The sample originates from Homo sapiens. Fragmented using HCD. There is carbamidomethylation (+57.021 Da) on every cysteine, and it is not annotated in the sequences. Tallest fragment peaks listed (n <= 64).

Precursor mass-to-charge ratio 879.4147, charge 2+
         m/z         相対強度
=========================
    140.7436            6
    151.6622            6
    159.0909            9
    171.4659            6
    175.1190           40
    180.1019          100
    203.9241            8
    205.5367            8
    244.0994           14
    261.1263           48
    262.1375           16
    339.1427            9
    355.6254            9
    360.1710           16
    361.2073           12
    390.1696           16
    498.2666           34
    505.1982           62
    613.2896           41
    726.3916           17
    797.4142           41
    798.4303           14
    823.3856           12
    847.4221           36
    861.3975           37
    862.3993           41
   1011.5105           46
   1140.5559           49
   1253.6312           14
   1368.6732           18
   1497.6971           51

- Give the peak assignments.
  b2 = 261.1263; y2 = 262.1375; y3 = 361.2073; b3 = 390.1696; y4 = 498.2666; b4 = 505.1982; y5 = 613.2896; y6 = 726.3916; y7 = 797.4142; prec-CH4SO²⁺ = 847.4221; y9 = 1011.5105; y10 = 1140.5559; y11 = 1253.6312; y12 = 1368.6732; y13 = 1497.6971

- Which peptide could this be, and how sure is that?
  IM[Oxidation]EDLEDVALDHVDK (high)